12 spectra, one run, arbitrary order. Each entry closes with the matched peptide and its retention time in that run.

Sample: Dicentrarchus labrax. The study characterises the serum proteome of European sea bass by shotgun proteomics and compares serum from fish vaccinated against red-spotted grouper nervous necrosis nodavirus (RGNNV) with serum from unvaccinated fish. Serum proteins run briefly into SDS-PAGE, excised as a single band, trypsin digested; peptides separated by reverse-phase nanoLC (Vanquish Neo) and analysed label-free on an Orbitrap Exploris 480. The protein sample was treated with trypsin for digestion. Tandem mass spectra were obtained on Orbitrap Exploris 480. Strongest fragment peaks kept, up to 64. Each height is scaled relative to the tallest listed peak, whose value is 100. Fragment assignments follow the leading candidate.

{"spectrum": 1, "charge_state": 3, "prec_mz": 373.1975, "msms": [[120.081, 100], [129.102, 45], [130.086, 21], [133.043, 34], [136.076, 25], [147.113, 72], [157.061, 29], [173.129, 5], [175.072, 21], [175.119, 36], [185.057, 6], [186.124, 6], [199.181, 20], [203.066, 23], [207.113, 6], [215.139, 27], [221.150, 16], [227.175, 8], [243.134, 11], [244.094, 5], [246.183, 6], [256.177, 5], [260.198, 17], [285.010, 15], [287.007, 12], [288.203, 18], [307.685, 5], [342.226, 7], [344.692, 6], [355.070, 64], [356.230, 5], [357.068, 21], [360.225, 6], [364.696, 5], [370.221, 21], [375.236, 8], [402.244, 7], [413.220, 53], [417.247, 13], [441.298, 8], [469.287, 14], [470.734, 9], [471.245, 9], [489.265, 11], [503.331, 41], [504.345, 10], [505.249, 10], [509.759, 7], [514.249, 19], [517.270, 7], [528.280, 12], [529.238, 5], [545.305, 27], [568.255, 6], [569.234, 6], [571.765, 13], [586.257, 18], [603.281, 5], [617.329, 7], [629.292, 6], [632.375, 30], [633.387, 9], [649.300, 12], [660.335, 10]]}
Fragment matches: y1+ +K at 147.113; y2+ +V at 246.183; y3+ +N at 360.225; y4+ +E at 489.265; y5+ +C[Carbamidomethyl] at 649.300; y8++ +RNV at 509.759; b2+ +VR at 256.177; b3+ +N at 370.221; b4+ +V at 469.287; y1-H2O+ at 129.102; y1-NH3+ at 130.086; b2-NH3++ at 120.081; a3+ at 342.226; C(cam) immonium at 133.043
Proposed peptide: VRNVC[Carbamidomethyl]ENVK (confidence 99%)
Retention time: 15.0 min

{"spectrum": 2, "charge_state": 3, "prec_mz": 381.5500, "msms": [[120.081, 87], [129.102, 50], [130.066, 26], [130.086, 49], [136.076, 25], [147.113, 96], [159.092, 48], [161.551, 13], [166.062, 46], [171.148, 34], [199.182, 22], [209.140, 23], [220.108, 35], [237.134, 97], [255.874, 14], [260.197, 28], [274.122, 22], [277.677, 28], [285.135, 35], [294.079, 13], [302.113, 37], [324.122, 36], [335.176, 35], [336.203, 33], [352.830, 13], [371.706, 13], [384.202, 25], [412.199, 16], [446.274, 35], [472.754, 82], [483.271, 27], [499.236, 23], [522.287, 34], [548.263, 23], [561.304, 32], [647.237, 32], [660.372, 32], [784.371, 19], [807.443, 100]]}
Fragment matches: y1+ +K at 147.113; y2+ +I at 260.197; y3+ +W at 446.274; y4+ +D at 561.304; y5+ +V at 660.372; y6+ +F at 807.443; y7++ +H at 472.754; y8++ +V at 522.287; b3+ +VVH at 336.203; b4+ +F at 483.271; y1-H2O+ at 129.102; y1-NH3+ at 130.086; a2+ at 171.148; internal-VH-CO at 209.140; internal-VH at 237.134; internal-HF at 285.135; internal-DW at 302.113; internal-VHF at 384.202; F immonium at 120.081; W immonium at 159.092
Proposed peptide: VVHFVDWIK (confidence 99%)
Retention time: 65.9 min

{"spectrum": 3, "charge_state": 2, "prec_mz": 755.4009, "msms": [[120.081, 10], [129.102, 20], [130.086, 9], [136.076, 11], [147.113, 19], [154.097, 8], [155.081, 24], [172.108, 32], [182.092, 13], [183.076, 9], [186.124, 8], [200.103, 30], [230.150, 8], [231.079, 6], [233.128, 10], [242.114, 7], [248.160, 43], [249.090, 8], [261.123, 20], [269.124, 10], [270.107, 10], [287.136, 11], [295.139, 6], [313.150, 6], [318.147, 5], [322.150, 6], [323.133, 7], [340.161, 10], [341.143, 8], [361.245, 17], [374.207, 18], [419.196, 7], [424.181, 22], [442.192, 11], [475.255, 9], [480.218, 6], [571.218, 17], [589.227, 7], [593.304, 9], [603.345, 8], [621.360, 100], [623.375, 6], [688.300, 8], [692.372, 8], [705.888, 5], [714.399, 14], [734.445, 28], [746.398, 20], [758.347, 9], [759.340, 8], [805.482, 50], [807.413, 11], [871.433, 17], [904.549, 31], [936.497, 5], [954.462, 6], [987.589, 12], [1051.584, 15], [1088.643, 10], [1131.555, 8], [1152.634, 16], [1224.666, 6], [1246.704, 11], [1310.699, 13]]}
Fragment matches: y1+ +K at 147.113; y2+ +T at 248.160; y3+ +I at 361.245; y5+ +PY at 621.360; y6+ +L at 734.445; y7+ +A at 805.482; y8+ +V at 904.549; y9+ +M[Oxidation] at 1051.584; y10+ +T at 1152.634; y12+ +SA at 1310.699; b2+ +QA at 200.103; b3+ +S at 287.136; y1-H2O+ at 129.102; y1-NH3+ at 130.086; y2-H2O+ at 230.150; y5-H2O+ at 603.345; y9-CH4SO+ at 987.589; y12-CH4SO+ at 1246.704; b2-H2O+ at 182.092; b2-NH3+ at 183.076; b3-H2O+ at 269.124; b3-NH3+ at 270.107; b4-H2O+ at 340.161; b4-NH3+ at 341.143; b5-NH3+ at 442.192; b6-NH3+ at 589.227; b7-NH3+ at 688.300; b8-H2O+ at 758.347; b8-NH3+ at 759.340; b9-H2O+ at 871.433; b11-H2O+ at 1131.555; a2+ at 172.108; prec-H2O++ at 746.398; internal-TM[Oxidation]-H2O at 231.079; internal-PY-CO at 233.128; internal-TM[Oxidation] at 249.090; internal-PY at 261.123; internal-M[Oxidation]VA at 318.147; internal-LPY at 374.207; internal-ATM[Oxidation]V at 419.196; internal-PYIT at 475.255; Y immonium at 136.076
Proposed peptide: QASATM[Oxidation]VALPYITK (confidence 99%)
Retention time: 60.8 min

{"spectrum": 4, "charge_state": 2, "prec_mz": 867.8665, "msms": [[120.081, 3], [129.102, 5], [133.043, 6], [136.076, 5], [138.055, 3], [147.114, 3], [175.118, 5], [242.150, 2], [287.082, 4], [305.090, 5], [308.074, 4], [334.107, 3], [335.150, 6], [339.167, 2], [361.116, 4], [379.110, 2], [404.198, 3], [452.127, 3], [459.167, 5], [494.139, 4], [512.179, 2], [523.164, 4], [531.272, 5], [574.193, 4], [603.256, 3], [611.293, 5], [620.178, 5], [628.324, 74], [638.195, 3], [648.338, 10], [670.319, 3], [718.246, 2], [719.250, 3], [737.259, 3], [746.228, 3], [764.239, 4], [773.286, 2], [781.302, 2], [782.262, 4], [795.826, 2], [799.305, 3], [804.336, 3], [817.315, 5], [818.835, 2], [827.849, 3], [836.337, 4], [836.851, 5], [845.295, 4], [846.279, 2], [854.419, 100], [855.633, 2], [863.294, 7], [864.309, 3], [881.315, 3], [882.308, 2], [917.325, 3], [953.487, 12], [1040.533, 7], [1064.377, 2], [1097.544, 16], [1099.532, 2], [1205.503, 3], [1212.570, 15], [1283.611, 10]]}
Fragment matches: y1+ +R at 175.118; y2+ +C[Carbamidomethyl] at 335.150; y4+ +PV at 531.272; y5+ +P at 628.324; y7+ +PE at 854.419; y8+ +V at 953.487; y9+ +S at 1040.533; y10+ +G at 1097.544; y11+ +D at 1212.570; y12+ +A at 1283.611; b3+ +GSC[Carbamidomethyl] at 305.090; b4+ +M[Oxidation] at 452.127; b5+ +A at 523.164; b6+ +D at 638.195; b9+ +GSV at 881.315; y5-NH3+ at 611.293; b3-H2O+ at 287.082; b5-CH4SO+ at 459.167; b6-CH4SO+ at 574.193; b6-H2O+ at 620.178; b8-CH4SO+ at 718.246; b8-H2O+ at 764.239; b9-CH4SO+ at 817.315; b9-H2O+ at 863.294; internal-C[Carbamidomethyl]M[Oxidation] at 308.074; internal-M[Oxidation]AD at 334.107; internal-C[Carbamidomethyl]M[Oxidation]A at 379.110; internal-C[Carbamidomethyl]M[Oxidation]AD at 494.139; C(cam) immonium at 133.043
Proposed peptide: GSC[Carbamidomethyl]M[Oxidation]ADGSVPEPPVC[Carbamidomethyl]R (confidence 99%)
Retention time: 36.7 min

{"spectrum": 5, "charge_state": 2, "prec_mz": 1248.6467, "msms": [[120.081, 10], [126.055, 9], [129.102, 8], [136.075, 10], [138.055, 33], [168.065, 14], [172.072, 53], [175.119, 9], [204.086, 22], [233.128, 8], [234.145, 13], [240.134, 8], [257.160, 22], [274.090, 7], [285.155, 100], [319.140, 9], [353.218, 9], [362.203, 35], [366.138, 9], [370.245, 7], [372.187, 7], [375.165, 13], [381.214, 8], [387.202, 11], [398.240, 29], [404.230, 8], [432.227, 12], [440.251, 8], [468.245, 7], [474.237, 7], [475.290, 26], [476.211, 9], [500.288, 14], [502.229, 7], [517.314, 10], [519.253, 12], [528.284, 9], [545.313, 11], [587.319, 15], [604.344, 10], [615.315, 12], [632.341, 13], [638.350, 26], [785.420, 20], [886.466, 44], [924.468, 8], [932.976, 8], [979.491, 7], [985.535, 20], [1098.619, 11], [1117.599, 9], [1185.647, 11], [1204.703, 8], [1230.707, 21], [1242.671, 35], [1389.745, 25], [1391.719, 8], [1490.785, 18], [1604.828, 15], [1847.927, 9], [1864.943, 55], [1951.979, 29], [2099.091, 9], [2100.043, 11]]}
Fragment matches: y2+ +SK at 234.145; y4+ +GA at 362.203; y5+ +L at 475.290; y6+ +Y at 638.350; y7+ +F at 785.420; y8+ +T at 886.466; y9+ +V at 985.535; y10+ +L at 1098.619; y11+ +S at 1185.647; y12+ +G at 1242.671; y13+ +F at 1389.745; y14+ +T at 1490.785; y15+ +N at 1604.828; y17+ +PY at 1864.943; y17++ at 932.976; y18+ +S at 1951.979; b2+ +GN at 172.072; b3+ +I at 285.155; b4+ +L at 398.240; b5+ +F at 545.313; b6+ +S at 632.341; y1-H2O+ at 129.102; y17-NH3+ at 1847.927; y17-NH3++ at 924.468; b4-NH3+ at 381.214; b5-NH3+ at 528.284; b6-NH3+ at 615.315; a3+ at 257.160; a4+ at 370.245; a5+ at 517.314; a6+ at 604.344; internal-PYN at 375.165; internal-PYNT at 476.211; F immonium at 120.081; Y immonium at 136.075
Proposed peptide: GNILFSPYNTFGSLVTFYLGASK (confidence 99%)
Retention time: 99.8 min

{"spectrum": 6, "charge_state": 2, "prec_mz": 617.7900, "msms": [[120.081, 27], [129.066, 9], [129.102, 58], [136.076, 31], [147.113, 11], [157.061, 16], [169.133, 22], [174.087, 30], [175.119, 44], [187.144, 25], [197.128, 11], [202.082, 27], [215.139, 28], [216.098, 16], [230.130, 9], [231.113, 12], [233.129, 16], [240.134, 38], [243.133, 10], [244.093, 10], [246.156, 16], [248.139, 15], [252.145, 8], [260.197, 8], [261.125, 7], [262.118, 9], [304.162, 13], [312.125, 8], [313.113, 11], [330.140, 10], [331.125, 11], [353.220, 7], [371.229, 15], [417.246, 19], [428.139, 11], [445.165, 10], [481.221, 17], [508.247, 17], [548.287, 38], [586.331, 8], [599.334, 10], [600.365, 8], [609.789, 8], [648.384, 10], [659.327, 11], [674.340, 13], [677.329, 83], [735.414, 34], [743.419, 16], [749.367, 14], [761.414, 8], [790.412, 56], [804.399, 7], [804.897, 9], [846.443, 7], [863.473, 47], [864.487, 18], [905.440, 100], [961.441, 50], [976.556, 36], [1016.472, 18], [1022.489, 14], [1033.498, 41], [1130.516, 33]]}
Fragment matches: y1+ +R at 175.119; y2+ +E at 304.162; y3+ +L at 417.246; y4+ +M at 548.287; y5+ +E at 677.329; y6+ +I at 790.412; y7+ +D at 905.440; y8+ +Q at 1033.498; b2+ +NS at 202.082; b3+ +Q at 330.140; b4+ +D at 445.165; y8-NH3+ at 1016.472; y8-H2O++ at 508.247; b3-NH3+ at 313.113; b4-NH3+ at 428.139; a2+ at 174.087; internal-IE-CO at 215.139; internal-SQ at 216.098; internal-IE at 243.133; internal-QD at 244.093; internal-SQD at 331.125
Proposed peptide: NSQDIEMLER (confidence 99%)
Retention time: 42.4 min

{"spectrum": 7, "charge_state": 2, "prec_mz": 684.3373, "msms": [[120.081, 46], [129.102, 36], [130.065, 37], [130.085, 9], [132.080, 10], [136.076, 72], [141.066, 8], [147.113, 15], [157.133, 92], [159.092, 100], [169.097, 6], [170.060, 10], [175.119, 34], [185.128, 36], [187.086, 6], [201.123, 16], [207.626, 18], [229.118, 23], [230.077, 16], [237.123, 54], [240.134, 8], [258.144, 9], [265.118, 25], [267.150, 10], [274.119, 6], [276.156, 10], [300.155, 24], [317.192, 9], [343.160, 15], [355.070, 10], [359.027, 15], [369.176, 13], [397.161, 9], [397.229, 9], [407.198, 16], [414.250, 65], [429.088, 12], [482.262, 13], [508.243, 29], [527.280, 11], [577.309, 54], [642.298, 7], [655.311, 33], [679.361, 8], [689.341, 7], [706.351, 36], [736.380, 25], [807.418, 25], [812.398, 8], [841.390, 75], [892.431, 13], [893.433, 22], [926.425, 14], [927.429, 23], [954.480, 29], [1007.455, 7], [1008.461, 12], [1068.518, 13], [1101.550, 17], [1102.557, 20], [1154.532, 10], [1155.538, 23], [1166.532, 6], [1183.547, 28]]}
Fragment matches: y1+ +K at 147.113; y2+ +E at 276.156; y3+ +M at 407.198; y4+ +T at 508.243; y5+ +F at 655.311; y6+ +W at 841.390; y7+ +I at 954.480; y8+ +N at 1068.518; y9+ +D at 1183.547; b2+ +AL at 185.128; b3+ +D at 300.155; b5+ +NI at 527.280; y1-H2O+ at 129.102; y1-NH3+ at 130.085; y2-H2O+ at 258.144; a2+ at 157.133; internal-LDN at 343.160; F immonium at 120.081; W immonium at 159.092
Proposed peptide: ALDNIWFTMEK (confidence 99%)
Likely co-fragmented peptide: TYFFAGPIYMR [z=2] - y1+ at 175.119; b2+ at 265.118; y5+ at 679.361; y6+ at 736.380; y7+ at 807.418; y9+ at 1101.550
Retention time: 85.0 min

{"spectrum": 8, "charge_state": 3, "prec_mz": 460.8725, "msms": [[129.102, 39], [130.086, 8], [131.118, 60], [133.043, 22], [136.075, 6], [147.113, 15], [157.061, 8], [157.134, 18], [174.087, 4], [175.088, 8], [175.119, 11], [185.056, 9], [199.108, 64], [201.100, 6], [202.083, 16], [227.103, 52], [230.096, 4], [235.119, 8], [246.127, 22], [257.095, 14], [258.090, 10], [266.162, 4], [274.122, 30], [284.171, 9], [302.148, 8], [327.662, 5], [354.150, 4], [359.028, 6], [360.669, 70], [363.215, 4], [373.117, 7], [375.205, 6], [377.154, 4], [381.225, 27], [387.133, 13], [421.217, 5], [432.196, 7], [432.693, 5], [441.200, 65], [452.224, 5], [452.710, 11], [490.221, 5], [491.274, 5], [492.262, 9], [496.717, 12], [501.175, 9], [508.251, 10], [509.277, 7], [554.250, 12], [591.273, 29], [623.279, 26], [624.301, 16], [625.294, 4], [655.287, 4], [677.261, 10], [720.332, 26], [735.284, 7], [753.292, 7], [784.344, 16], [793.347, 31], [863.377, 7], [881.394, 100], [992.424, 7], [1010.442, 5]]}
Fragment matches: y1+ +K at 147.113; y2+ +H at 284.171; y3+ +P at 381.225; y4+ +Q at 509.277; y5+ +D at 624.301; y6+ +C[Carbamidomethyl] at 784.344; y7+ +P at 881.394; y7++ at 441.200; y8+ +E at 1010.442; y9++ +P at 554.250; b2+ +IC[Carbamidomethyl] at 274.122; y1-H2O+ at 129.102; y1-NH3+ at 130.086; y2-H2O+ at 266.162; y3-H2O+ at 363.215; y4-H2O+ at 491.274; y4-NH3+ at 492.262; y7-H2O+ at 863.377; y7-H2O++ at 432.196; y7-NH3++ at 432.693; y8-H2O+ at 992.424; y8-H2O++ at 496.717; a2+ at 246.127; internal-PC[Carbamidomethyl]D at 373.117; internal-C[Carbamidomethyl]PE at 387.133; internal-PC[Carbamidomethyl]DQ at 501.175; internal-PC[Carbamidomethyl]DQPH at 735.284; C(cam) immonium at 133.043
Proposed peptide: IC[Carbamidomethyl]PEPC[Carbamidomethyl]DQPHK (confidence 99%)
Retention time: 18.0 min

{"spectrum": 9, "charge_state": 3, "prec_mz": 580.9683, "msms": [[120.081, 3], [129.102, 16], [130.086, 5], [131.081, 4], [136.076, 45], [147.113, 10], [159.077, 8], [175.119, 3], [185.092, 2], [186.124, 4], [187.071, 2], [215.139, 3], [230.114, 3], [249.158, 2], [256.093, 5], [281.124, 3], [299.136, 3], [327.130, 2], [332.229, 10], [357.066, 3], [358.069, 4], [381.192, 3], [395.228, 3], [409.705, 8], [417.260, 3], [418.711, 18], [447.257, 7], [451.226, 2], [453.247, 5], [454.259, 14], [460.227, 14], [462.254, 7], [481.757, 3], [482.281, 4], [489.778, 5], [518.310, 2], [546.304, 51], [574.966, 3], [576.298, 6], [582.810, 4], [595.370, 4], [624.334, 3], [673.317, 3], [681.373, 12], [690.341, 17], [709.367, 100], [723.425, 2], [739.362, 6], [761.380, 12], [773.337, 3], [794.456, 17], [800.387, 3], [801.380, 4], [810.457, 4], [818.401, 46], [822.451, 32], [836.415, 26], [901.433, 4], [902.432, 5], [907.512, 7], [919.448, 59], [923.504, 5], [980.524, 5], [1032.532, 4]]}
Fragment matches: y1+ +K at 147.113; y3+ +GK at 332.229; y4+ +D at 447.257; y5+ +E at 576.298; y6+ +N at 690.341; y7+ +A at 761.380; y7++ at 381.192; y8+ +G at 818.401; y8++ at 409.705; y9+ +T at 919.448; y9++ at 460.227; y10+ +I at 1032.532; b3+ +RLF at 417.260; b4+ +E at 546.304; b5+ +Y at 709.367; b6+ +I at 822.451; b7+ +T at 923.504; b7++ at 462.254; b8+ +G at 980.524; y1-H2O+ at 129.102; y1-NH3+ at 130.086; y6-NH3+ at 673.317; y8-H2O+ at 800.387; y8-NH3+ at 801.380; y9-H2O+ at 901.433; y9-H2O++ at 451.226; b7-H2O++ at 453.247; b8-H2O++ at 481.757; a4+ at 518.310; a5+ at 681.373; a6+ at 794.456; prec-H2O+++ at 574.966; internal-TG-CO at 131.081; internal-TG at 159.077; internal-GK at 186.124; internal-IT at 215.139; internal-TGA at 230.114; F immonium at 120.081; Y immonium at 136.076
Proposed peptide: RLFEYITGANEDGKK (confidence 99%)
Retention time: 37.7 min

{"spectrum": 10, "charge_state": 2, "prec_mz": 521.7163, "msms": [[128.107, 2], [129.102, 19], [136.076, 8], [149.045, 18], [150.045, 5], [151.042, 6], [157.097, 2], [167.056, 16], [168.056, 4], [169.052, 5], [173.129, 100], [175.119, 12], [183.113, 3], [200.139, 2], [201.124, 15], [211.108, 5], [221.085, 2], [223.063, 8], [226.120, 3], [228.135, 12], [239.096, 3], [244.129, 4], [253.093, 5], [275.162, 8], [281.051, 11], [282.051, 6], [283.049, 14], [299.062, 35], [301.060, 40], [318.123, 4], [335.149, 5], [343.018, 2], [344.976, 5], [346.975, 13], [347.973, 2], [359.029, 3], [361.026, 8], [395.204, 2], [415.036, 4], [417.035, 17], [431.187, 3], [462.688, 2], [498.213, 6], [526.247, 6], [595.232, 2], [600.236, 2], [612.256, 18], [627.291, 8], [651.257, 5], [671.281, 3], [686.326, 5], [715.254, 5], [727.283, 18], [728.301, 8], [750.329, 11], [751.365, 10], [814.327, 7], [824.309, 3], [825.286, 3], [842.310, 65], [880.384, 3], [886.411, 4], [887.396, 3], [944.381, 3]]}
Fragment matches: y1+ +R at 175.119; y2+ +C[Carbamidomethyl] at 335.149; y3+ +Y at 498.213; y4+ +N at 612.256; y5+ +D at 727.283; y6+ +D at 842.310; b2+ +SL at 201.124; y2-NH3+ at 318.123; y4-NH3+ at 595.232; y6-NH3+ at 825.286; b2-H2O+ at 183.113; a2+ at 173.129; Y immonium at 136.076
Proposed peptide: SLDDNYC[Carbamidomethyl]R (confidence 99%)
Retention time: 23.5 min

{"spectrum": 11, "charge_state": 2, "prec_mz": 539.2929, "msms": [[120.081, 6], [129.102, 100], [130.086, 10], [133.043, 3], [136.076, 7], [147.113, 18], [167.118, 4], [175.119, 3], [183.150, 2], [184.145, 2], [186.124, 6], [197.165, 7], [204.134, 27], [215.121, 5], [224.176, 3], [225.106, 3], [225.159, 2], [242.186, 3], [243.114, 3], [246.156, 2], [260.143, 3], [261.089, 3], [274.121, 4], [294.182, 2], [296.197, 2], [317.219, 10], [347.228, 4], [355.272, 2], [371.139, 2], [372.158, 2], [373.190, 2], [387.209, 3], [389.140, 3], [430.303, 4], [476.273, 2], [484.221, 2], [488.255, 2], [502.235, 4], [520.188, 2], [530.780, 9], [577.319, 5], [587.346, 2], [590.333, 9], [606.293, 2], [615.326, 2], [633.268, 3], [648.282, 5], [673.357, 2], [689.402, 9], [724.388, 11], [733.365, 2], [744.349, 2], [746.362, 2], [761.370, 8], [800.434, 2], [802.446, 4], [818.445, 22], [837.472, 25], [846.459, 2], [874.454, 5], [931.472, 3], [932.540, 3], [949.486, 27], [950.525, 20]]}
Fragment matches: y1+ +K at 147.113; y2+ +G at 204.134; y3+ +L at 317.219; y4+ +L at 430.303; y5+ +C[Carbamidomethyl] at 590.333; y6+ +V at 689.402; y7+ +E at 818.445; y8+ +M at 949.486; b2+ +KM at 260.143; b4+ +EV at 488.255; b5+ +C[Carbamidomethyl] at 648.282; b6+ +L at 761.370; b7+ +L at 874.454; b8+ +G at 931.472; y1-H2O+ at 129.102; y1-NH3+ at 130.086; y2-H2O+ at 186.124; y7-H2O+ at 800.434; b2-NH3+ at 243.114; b3-NH3+ at 372.158; b6-NH3+ at 744.349; a7+ at 846.459; prec-NH3++ at 530.780; internal-VC[Carbamidomethyl]L at 373.190; internal-C[Carbamidomethyl]LL at 387.209; internal-EVC[Carbamidomethyl]L at 502.235; internal-MEVC[Carbamidomethyl] at 520.188; C(cam) immonium at 133.043
Proposed peptide: KMEVC[Carbamidomethyl]LLGK (confidence 99%)
Likely co-fragmented peptide: KLLFTETVK [z=2] - b2+ at 242.186; y3+ at 347.228; b3+ at 355.272; y4+ at 476.273; y5+ at 577.319; y6+ at 724.388; y7+ at 837.472; b8+ at 932.540
Retention time: 35.7 min

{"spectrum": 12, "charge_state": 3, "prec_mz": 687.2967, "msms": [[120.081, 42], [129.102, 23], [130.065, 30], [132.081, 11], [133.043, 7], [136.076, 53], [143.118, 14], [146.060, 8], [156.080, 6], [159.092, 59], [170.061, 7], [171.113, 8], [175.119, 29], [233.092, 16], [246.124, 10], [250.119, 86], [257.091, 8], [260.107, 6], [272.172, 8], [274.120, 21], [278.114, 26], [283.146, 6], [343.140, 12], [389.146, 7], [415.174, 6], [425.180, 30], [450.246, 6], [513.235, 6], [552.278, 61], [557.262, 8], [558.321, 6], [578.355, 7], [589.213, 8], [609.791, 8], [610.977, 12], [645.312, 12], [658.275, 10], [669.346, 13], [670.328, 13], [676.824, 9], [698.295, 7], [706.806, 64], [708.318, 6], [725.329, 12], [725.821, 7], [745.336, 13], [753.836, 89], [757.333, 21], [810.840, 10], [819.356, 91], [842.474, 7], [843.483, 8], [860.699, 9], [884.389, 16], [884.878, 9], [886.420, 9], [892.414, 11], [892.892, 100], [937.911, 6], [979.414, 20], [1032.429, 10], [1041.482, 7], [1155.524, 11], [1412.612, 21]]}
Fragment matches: y1+ +R at 175.119; y3+ +QF at 450.246; y8+ at 1041.482; y9+ +N at 1155.524; y10++ +C[Carbamidomethyl] at 658.275; y11+ +P at 1412.612; y11++ at 706.806; y12++ +T at 757.333; b2+ +WS at 274.120; b6+ at 745.336; y11-NH3++ at 698.295; y14-H2O++ at 884.878; b3-H2O+ at 343.140; a2+ at 246.124; F immonium at 120.081; C(cam) immonium at 133.043; W immonium at 159.092
Proposed peptide: WSSWTPC[Carbamidomethyl]NSC[Carbamidomethyl]TDKQFR (confidence 99%)
Retention time: 45.8 min